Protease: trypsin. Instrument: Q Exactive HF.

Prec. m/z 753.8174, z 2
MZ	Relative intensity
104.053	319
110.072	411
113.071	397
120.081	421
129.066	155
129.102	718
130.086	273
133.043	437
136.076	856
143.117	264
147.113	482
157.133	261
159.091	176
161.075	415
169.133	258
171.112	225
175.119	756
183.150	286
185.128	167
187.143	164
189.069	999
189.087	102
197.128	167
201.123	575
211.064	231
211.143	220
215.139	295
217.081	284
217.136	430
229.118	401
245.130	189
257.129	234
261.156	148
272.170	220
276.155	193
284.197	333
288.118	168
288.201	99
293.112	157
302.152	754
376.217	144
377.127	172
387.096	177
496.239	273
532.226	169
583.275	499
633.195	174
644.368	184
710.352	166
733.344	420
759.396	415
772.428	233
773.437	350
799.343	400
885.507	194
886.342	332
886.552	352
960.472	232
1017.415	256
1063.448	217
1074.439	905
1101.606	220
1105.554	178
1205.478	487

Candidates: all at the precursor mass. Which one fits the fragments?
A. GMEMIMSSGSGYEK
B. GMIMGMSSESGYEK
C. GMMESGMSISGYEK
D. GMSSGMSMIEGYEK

Option B.

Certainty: high, 99%
Fragment assignments: 189.069: b2 | 1074.439: y10 | 136.076: imm(Y) | 302.152: b3 | 129.102: y1-H2O | 583.275: y5 | 1205.478: y11 | 147.113: y1 | 161.075: a2 | 799.343: y7 | 104.053: imm(M) | 496.239: y4 | 130.086: y1-NH3 | 1017.415: y9 | 276.155: y2